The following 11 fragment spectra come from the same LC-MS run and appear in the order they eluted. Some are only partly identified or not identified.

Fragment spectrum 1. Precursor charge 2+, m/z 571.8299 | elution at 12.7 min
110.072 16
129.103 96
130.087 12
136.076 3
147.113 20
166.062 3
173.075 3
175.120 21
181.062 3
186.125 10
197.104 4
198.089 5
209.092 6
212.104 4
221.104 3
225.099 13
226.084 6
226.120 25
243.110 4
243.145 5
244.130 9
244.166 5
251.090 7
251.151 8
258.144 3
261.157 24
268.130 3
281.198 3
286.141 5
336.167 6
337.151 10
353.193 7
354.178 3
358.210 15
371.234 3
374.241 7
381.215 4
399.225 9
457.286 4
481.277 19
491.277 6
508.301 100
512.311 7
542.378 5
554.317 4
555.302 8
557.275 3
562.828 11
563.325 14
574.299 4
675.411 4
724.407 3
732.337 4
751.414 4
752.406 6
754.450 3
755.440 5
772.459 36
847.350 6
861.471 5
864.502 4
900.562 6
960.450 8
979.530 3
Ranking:
  QNKPSTLLNK	99%
Mods: none
Chemical formula: C49H87N15O16
Theoretical neutral mass: 1141.6455 Da
Error: -0.2 ppm
Peak identities: 129.103 [y1-H2O] | 130.087 [y1-NH3] | 147.113 [y1] | 225.099 [b2-H2O] | 226.084 [b2-NH3] | 243.110 [b2] | 243.145 [y2-H2O] | 244.130 [y2-NH3] | 261.157 [y2] | 268.130 [internal PST-H2O] | 286.141 [internal PST] | 353.193 [b3-H2O] | 354.178 [b3-NH3] | 374.241 [y3] | 399.225 [internal PSTL] | 512.311 [internal PSTLL] | 562.828 [precursor-H2O²⁺] | 563.325 [precursor-NH3²⁺] | 675.411 [y6] | 751.414 [b7-H2O] | 754.450 [y7-H2O] | 755.440 [y7-NH3] | 772.459 [y7] | 864.502 [b8-H2O] | 900.562 [y8] | 979.530 [b9-NH3]

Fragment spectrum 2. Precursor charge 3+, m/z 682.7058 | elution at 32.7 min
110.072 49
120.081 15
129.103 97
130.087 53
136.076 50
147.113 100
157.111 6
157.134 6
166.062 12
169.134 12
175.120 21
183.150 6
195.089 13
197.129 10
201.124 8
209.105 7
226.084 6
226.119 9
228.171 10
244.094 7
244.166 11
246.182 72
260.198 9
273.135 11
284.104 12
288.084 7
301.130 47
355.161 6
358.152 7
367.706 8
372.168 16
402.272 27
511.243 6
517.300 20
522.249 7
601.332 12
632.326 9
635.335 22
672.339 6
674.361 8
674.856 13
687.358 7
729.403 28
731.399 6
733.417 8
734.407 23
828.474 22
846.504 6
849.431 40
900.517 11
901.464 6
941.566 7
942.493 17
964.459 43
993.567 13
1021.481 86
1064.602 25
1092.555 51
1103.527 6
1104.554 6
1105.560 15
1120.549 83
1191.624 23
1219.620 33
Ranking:
  KAAIQTAEEYLVSQNRPK	90%
Mods: none
Chemical formula: C89H148N26O29
Theoretical neutral mass: 2045.0906 Da
Error: +2.4 ppm
Peak identities: 129.103 [y1-H2O] | 130.087 [y1-NH3] | 136.076 [Imm-Y] | 147.113 [y1] | 244.166 [y2] | 729.403 [y6] | 828.474 [y7] | 941.566 [y8] | 942.493 [b9] | 1105.560 [b10]
Further peaks fit a co-eluting peptide: RYAMLVDDGVVK [z=2] - 246.182 [y2] | 402.272 [y4] | 517.300 [y5] | 522.249 [b4] | 632.326 [y6] | 635.335 [b5] | 731.399 [y7] | 734.407 [b6] | 849.431 [b7] | 964.459 [b8] | 1021.481 [b9] | 1120.549 [b10] | 1219.620 [b11]

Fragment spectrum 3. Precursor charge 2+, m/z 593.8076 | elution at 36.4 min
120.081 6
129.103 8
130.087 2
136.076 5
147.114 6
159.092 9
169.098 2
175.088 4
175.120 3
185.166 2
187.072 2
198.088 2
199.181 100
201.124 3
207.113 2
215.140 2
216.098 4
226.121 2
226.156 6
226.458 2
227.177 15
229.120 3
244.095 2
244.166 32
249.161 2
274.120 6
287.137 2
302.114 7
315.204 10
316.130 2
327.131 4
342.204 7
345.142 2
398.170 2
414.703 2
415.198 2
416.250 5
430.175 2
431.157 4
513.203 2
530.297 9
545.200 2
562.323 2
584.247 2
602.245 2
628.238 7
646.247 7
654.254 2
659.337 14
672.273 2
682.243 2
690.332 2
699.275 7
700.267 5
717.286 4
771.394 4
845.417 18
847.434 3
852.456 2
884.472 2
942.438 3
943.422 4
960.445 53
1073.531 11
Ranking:
  ILDWENTAPK	50%
  IIDWENTAPK	50%
The sequence fits with Ile and with Leu.
Peak identities for the first candidate: 129.103 [y1-H2O] | 130.087 [y1-NH3] | 147.114 [y1] | 159.092 [Imm-W] | 169.098 [internal AP] | 198.088 [internal NT-H2O] | 199.181 [a2] | 201.124 [internal LD-CO] | 216.098 [internal NT] | 226.156 [y2-H2O] | 227.177 [b2] | 229.120 [internal LD] | 244.095 [internal EN] | 244.166 [y2] | 274.120 [internal DW-CO] | 287.137 [internal NTA] | 302.114 [internal DW] | 315.204 [y3] | 316.130 [internal WE] | 327.131 [internal ENT-H2O] | 342.204 [b3] | 345.142 [internal ENT] | 414.703 [y7-NH3²⁺] | 415.198 [internal LDW] | 416.250 [y4] | 430.175 [internal WEN] | 431.157 [internal DWE] | 530.297 [y5] | 545.200 [internal DWEN] | 659.337 [y6] | 845.417 [y7] | 942.438 [y8-H2O] | 943.422 [y8-NH3] | 960.445 [y8] | 1073.531 [y9]

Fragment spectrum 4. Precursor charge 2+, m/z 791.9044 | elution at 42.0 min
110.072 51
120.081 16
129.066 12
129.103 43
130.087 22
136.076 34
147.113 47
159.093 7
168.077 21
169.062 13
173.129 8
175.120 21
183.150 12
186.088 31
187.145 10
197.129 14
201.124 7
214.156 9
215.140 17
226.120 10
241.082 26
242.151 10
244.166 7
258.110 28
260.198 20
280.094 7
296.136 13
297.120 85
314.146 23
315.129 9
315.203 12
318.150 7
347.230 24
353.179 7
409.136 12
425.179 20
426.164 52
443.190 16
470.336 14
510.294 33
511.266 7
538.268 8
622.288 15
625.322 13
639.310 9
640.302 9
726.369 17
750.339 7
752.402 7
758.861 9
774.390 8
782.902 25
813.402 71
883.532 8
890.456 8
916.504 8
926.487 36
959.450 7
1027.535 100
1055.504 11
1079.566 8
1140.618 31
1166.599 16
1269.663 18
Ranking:
  QGQEITISTDYSIK	99%
Mods: none
Chemical formula: C68H111N17O26
Theoretical neutral mass: 1581.7886 Da
Error: +3.6 ppm
Peak identities: 129.103 [y1-H2O] | 130.087 [y1-NH3] | 136.076 [Imm-Y] | 147.113 [y1] | 168.077 [b2-H2O] | 169.062 [b2-NH3] | 173.129 [internal IS-CO] | 186.088 [b2] | 187.145 [internal IT-CO] | 197.129 [internal IT-H2O] | 201.124 [internal IS] | 215.140 [internal IT] | 258.110 [internal QE] | 260.198 [y2] | 296.136 [b3-H2O] | 297.120 [b3-NH3] | 314.146 [b3] | 315.129 [internal GQE] | 347.230 [y3] | 425.179 [b4-H2O] | 426.164 [b4-NH3] | 443.190 [b4] | 510.294 [y4] | 538.268 [b5-H2O] | 625.322 [y5] | 639.310 [b6-H2O] | 640.302 [b6-NH3] | 726.369 [y6] | 752.402 [b7-H2O] | 782.902 [precursor-H2O²⁺] | 813.402 [y7] | 926.487 [y8] | 1027.535 [y9] | 1055.504 [b10-H2O] | 1140.618 [y10] | 1269.663 [y11]

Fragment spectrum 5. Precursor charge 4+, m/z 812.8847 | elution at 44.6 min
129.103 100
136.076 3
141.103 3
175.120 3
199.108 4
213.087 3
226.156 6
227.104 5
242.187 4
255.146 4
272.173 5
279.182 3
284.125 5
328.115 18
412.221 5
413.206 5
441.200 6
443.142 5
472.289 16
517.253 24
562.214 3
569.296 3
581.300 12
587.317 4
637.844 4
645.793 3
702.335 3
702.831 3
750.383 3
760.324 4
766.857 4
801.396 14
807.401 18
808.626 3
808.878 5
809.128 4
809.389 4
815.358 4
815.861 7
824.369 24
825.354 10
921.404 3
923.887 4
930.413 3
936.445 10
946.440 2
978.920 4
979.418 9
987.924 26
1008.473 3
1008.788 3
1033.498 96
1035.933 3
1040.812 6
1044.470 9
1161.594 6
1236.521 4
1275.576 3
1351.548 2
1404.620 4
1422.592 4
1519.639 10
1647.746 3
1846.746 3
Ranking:
  KPADWEDREYIEDPDDIKPEGYDSIPR	99%
Mods: none
Chemical formula: C143H210N36O51
Theoretical neutral mass: 3247.4946 Da
Error: +4.7 ppm
Peak identities: 136.076 [Imm-Y] | 175.120 [y1] | 199.108 [internal PE-CO] | 213.087 [internal DP] | 226.156 [b2] | 227.104 [internal PE] | 242.187 [internal IK] | 255.146 [y2-NH3] | 272.173 [y2] | 279.182 [b3-H2O] | 284.125 [internal PAD] | 328.115 [internal DPD] | 412.221 [b4] | 413.206 [internal DSIP] | 441.200 [internal PDDI] | 443.142 [internal DPDD] | 472.289 [y4] | 517.253 [y9²⁺] | 562.214 [internal PEGYD] | 569.296 [internal PDDIK] | 581.300 [y10²⁺] | 587.317 [y5] | 637.844 [y11²⁺] | 645.793 [b10²⁺] | 702.335 [b11²⁺] | 702.831 [b11²⁺ isotope] | 750.383 [y6] | 766.857 [b12²⁺] | 801.396 [y14²⁺] | 807.401 [y7] | 808.626 [precursor-NH3⁴⁺] | 808.878 [precursor-NH3⁴⁺ isotope] | 809.128 [precursor-NH3⁴⁺ 2nd isotope] | 815.358 [b13-H2O²⁺] | 815.861 [b13-NH3²⁺] | 824.369 [b13²⁺] | 921.404 [b15-H2O²⁺] | 930.413 [b15²⁺] | 936.445 [y8] | 946.440 [y23³⁺] | 978.920 [b16-H2O²⁺] | 979.418 [b16-NH3²⁺] | 987.924 [b16²⁺] | 1033.498 [y9] | 1040.812 [y26³⁺] | 1044.470 [b17²⁺] | 1161.594 [y10] | 1647.746 [b13]

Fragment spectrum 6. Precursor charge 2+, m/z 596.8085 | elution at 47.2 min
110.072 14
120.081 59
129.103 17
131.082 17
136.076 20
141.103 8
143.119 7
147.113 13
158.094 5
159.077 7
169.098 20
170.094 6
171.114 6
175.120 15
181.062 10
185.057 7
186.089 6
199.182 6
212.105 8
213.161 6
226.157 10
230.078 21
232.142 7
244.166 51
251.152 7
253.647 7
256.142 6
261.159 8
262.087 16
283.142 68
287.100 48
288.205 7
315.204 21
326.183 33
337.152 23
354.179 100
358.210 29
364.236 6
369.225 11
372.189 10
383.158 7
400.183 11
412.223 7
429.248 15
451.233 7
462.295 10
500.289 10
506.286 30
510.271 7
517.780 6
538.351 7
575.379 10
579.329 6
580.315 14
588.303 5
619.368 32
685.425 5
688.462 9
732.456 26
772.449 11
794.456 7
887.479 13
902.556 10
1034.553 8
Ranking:
  SAFDSFHLLR	99%
Mods: none
Chemical formula: C55H81N15O15
Theoretical neutral mass: 1191.6037 Da
Error: -1.0 ppm
Peak identities: 110.072 [Imm-H] | 120.081 [Imm-F] | 131.082 [a2] | 158.094 [y1-NH3] | 159.077 [b2] | 175.120 [y1] | 288.205 [y2] | 517.780 [y8²⁺] | 538.351 [y4] | 588.303 [precursor-NH3²⁺] | 685.425 [y5] | 772.449 [y6] | 887.479 [y7] | 1034.553 [y8]

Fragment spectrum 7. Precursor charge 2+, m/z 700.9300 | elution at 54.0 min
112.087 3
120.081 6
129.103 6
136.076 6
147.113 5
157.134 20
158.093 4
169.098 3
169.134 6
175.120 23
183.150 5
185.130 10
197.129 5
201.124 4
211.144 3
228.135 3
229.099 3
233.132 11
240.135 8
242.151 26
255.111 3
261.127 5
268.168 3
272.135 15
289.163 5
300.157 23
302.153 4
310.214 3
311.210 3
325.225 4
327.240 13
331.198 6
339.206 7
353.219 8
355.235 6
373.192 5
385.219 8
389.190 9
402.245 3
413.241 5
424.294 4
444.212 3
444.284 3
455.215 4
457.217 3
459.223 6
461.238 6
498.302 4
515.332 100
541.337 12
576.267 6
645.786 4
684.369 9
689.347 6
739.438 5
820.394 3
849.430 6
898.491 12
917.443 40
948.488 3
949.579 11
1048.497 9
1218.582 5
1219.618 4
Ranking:
  VPAALPLPTPPVTK	90%
Mods: none
Chemical formula: C67H113N15O17
Theoretical neutral mass: 1399.8439 Da
Error: +1.1 ppm
Peak identities: 129.103 [y1-H2O] | 147.113 [y1] | 169.134 [a2] | 197.129 [b2] | 268.168 [b3] | 311.210 [a4] | 339.206 [b4] | 444.284 [y4] | 541.337 [y5] | 739.438 [y7] | 949.579 [y9]

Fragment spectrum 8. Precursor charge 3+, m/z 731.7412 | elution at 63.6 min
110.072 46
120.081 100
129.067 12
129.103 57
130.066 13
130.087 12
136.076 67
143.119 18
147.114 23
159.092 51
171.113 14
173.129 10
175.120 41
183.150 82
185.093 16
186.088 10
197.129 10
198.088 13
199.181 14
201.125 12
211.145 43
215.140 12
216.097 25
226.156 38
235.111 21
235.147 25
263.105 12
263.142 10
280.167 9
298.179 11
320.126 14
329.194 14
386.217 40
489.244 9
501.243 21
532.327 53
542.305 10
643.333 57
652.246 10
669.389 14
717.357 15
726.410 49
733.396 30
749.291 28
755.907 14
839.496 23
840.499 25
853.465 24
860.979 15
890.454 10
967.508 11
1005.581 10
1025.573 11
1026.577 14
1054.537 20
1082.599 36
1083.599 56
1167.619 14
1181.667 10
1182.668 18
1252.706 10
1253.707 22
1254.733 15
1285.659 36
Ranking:
  YVPLPLPKPPAGFVLDEQGR	90%
Mods: none
Chemical formula: C104H161N25O27
Theoretical neutral mass: 2192.1994 Da
Error: +1.1 ppm
Peak identities: 120.081 [Imm-F] | 136.076 [Imm-Y] | 175.120 [y1] | 235.147 [a2] | 263.142 [b2] | 489.244 [y4] | 643.333 [y12²⁺] | 717.357 [y6] | 755.907 [y14²⁺] | 860.979 [y16²⁺] | 1285.659 [y12]

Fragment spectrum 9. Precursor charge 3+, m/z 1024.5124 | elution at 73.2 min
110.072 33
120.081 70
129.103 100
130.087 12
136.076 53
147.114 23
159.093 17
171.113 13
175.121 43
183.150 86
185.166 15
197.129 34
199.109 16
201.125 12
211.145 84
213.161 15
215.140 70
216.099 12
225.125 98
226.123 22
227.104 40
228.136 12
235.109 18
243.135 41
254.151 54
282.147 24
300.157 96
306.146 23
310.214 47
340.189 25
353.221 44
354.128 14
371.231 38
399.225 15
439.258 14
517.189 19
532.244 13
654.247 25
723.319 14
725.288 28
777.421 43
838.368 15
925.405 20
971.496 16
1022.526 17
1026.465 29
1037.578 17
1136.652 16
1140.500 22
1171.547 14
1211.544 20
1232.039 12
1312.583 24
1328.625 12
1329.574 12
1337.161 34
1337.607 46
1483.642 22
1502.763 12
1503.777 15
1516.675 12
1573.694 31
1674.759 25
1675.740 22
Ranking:
  LNTSEGHLESNEGDPELIVFIPFTADVK	60%
  something else	40%
Peak identities: 110.072 [Imm-H] | 120.081 [Imm-F] | 129.103 [y1-H2O] | 130.087 [y1-NH3] | 147.114 [y1] | 228.136 [b2] | 777.421 [y7] | 1037.578 [y9] | 1136.652 [y10] | 1483.642 [b14]

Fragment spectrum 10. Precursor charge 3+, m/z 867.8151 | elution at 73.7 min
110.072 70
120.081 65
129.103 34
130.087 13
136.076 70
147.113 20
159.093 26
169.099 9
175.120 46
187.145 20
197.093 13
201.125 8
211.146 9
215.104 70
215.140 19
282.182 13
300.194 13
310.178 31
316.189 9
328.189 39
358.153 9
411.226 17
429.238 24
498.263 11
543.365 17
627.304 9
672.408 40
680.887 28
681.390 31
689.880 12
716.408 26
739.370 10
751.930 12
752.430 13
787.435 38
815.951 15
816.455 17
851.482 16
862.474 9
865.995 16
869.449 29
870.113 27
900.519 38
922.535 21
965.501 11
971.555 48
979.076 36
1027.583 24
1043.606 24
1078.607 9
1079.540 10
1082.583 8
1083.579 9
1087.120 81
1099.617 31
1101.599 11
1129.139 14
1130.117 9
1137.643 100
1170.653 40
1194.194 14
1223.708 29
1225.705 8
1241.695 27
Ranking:
  (ac)-ATLTSELLRPVHAAQALDEAALLR	99%
Mods: acetylation on the N-terminus
Chemical formula: C114H193N33O36
Theoretical neutral mass: 2600.4286 Da
Error: -2.0 ppm
Peak identities: 110.072 [Imm-H] | 175.120 [y1] | 187.145 [internal TL-CO] | 197.093 [b2-H2O] | 215.104 [b2] | 215.140 [internal TL] | 300.194 [a3] | 310.178 [b3-H2O] | 316.189 [internal TLT] | 328.189 [b3] | 411.226 [b4-H2O] | 429.238 [b4] | 498.263 [b5-H2O] | 543.365 [y5] | 627.304 [b6-H2O] | 672.408 [y6] | 680.887 [b12²⁺] | 681.390 [b12²⁺ isotope] | 689.880 [y13²⁺] | 716.408 [b13²⁺] | 751.930 [b14²⁺] | 752.430 [b14²⁺ isotope] | 787.435 [y7] | 815.951 [b15²⁺] | 816.455 [b15²⁺ isotope] | 851.482 [b16²⁺] | 865.995 [y16²⁺] | 900.519 [y8] | 922.535 [y17²⁺] | 971.555 [y9] | 979.076 [y18²⁺] | 1027.583 [b9] | 1043.606 [y19²⁺] | 1078.607 [y20-NH3²⁺] | 1082.583 [y10-NH3] | 1083.579 [y10-NH3 isotope] | 1087.120 [y20²⁺] | 1099.617 [y10] | 1129.139 [y21-NH3²⁺] | 1137.643 [y21²⁺] | 1170.653 [y11] | 1194.194 [y22²⁺] | 1223.708 [b11] | 1241.695 [y12]

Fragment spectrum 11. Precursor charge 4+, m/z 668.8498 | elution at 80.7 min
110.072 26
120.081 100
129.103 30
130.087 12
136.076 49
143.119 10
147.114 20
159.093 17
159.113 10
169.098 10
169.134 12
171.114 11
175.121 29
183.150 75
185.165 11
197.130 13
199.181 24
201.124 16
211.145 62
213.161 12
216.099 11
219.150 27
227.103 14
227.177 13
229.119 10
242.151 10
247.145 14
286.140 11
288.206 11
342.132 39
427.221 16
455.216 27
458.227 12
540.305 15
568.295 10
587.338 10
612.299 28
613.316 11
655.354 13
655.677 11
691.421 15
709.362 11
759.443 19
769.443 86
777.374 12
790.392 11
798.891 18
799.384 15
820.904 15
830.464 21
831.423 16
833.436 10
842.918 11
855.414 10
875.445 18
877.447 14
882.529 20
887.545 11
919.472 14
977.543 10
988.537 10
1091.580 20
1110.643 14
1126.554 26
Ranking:
  VNTEILGVSVDSVFSHLAWVQTDR	60%
  something else	40%
Peak identities: 110.072 [Imm-H] | 120.081 [Imm-F] | 159.093 [Imm-W] | 175.121 [y1] | 842.918 [b16²⁺] | 875.445 [y7] | 988.537 [y8]

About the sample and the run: Proteins were cut into peptides with trypsin. MS2 fragmentation method: HCD.